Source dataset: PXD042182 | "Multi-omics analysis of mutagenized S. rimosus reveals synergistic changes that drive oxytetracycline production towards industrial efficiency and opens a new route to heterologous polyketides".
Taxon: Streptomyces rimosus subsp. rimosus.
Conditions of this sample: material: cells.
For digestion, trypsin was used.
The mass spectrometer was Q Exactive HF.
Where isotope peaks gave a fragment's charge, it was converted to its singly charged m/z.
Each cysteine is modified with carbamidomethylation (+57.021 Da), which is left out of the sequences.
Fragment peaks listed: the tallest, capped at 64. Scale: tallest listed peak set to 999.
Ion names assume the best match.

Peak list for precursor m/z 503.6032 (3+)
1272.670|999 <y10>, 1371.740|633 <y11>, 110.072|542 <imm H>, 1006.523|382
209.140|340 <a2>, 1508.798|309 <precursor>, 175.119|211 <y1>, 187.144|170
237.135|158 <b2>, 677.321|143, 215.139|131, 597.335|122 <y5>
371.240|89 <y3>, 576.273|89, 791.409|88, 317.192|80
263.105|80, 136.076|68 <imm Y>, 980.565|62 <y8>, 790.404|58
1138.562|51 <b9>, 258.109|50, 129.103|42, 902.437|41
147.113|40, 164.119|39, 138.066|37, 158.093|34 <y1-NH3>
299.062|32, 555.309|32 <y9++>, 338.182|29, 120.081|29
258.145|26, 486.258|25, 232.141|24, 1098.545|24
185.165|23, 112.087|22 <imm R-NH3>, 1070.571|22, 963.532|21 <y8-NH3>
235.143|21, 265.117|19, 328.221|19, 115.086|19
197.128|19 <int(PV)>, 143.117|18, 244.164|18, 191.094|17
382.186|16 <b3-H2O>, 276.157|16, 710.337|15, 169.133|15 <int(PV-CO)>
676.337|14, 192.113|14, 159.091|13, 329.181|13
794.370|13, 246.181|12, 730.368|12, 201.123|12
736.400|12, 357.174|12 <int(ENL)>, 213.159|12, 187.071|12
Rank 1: HVYENLRPEPVR - 99%
Mods: none; Chemical formula: C67H105N21O19; Calculated mass: 1507.7896 Da; Explained intensity: 65%; Backbone bonds with an ion: 7 of 11; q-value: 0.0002; Organism: Streptomyces rimosus; Observed mass: 1507.788 Da; Residues whose order the peaks leave open: N5-R7, P8-E9, P10-V11